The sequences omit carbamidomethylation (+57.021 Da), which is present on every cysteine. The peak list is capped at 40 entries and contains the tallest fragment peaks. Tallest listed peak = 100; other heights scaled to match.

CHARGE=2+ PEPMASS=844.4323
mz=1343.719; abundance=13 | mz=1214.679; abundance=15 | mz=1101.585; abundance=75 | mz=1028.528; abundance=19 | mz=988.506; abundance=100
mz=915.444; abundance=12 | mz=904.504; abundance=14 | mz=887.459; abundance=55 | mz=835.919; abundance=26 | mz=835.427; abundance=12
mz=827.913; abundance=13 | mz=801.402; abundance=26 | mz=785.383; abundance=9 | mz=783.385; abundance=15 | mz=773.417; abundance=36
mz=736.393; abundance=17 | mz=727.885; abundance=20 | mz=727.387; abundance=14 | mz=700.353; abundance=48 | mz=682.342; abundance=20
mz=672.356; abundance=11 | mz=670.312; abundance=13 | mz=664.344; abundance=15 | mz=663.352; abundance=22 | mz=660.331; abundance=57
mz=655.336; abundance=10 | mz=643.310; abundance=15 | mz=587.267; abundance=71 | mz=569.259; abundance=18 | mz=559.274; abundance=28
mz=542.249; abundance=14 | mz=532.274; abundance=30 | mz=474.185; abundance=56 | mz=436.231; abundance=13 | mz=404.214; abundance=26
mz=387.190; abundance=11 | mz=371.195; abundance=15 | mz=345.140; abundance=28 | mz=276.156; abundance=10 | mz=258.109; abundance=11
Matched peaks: 276.156 is y2+ +EK, 404.214 is y3+ +Q, 532.274 is y4+ +Q, 660.331 is y5+ +Q, 773.417 is y6+ +I, 887.459 is y7+ +N, 988.506 is y8+ +T, 1101.585 is y9+ +L, 1214.679 is y10+ +L, 1343.719 is y11+ +E, 672.356 is y11++, 736.393 is y12++ +Q, 345.140 is b3+ +SEQ, 474.185 is b4+ +E, 587.267 is b5+ +L, 700.353 is b6+ +L, 801.402 is b7+ +T, 915.444 is b8+ +N, 1028.528 is b9+ +I, 387.190 is y3-NH3+, 643.310 is y5-NH3+, 663.352 is y11-H2O++, 727.387 is y12-H2O++, 727.885 is y12-NH3++, 569.259 is b5-H2O+, 682.342 is b6-H2O+, 783.385 is b7-H2O+, 559.274 is a5+, 835.427 is precursor-H2O++, 835.919 is precursor-NH3++, 258.109 is int(EQ), 371.195 is int(QEL)
Putative peptide: SEQELLTNIQQQEK
Estimated probability: 99%
Also possible: -
Molecular formula: C70H118N20O28; Precursor error: +4.5 ppm; Bonds covered: 11 of 13; Precursor neutral mass: 1686.850 Da

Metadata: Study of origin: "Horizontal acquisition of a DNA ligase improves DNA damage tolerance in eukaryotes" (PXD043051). Source organism: Adineta vaga. Experimental condition: material: whole animal soluble protein extract. Enzyme used for proteolysis: trypsin. Acquisition was done on timsTOF Pro.